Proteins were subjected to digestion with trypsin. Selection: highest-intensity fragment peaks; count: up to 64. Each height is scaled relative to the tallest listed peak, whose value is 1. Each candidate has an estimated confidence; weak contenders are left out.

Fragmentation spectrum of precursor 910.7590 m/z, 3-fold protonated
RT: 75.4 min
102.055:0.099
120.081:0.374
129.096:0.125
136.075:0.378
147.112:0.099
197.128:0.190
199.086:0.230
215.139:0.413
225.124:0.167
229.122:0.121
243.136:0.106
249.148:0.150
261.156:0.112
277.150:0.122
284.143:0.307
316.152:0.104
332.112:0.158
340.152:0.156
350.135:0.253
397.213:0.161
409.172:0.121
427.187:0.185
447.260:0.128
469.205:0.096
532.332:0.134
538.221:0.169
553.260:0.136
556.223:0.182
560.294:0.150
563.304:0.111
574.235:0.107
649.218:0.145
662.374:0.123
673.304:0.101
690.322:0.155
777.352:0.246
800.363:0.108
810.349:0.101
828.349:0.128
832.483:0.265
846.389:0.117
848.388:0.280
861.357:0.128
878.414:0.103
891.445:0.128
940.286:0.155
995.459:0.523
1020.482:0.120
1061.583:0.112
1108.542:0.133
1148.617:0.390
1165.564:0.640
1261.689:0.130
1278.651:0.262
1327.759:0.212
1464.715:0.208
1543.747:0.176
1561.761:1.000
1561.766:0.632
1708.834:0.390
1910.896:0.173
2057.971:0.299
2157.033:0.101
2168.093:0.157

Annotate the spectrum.
147.112 y1 +K, 261.156 y2 +N, 553.260 y4 +YE, 690.322 y5 +H, 777.352 y6 +S, 848.388 y7 +A, 995.459 y8 +F, 1108.542 y9 +I, 1165.564 y10 +G, 1278.651 y11 +L, 1464.715 y13 +GE, 1561.766 y14 +P, 1708.834 y15 +F, 1910.896 y17 +SD, 2057.971 y18 +F, 2157.033 y19 +V, 243.136 b2 +EL, 574.235 b5 +DSE, 673.304 b6 +V, 1543.747 y14-18, 1020.482 y18-18^2+, 225.124 b2-18, 340.152 b3-18, 427.187 b4-18, 556.223 b5-18, 102.055 a1, 215.139 a2, 316.152 internal-LDS, 332.112 internal-DSE, 350.135 internal-FSD, 120.081 F immonium, 136.075 Y immonium

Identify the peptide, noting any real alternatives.
ELDSEVFSDFPGELGIFASHYENK
Probability: 0.99

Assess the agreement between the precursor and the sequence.
Since the calculated m/z is 910.7572, the error works out to +2.0 ppm.

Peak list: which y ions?
y1, y2, y4, y5, y6, y7, y8, y9, y10, y11, y13, y14, y15, y17, y18 and y19.

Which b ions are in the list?
b2, b5 and b6.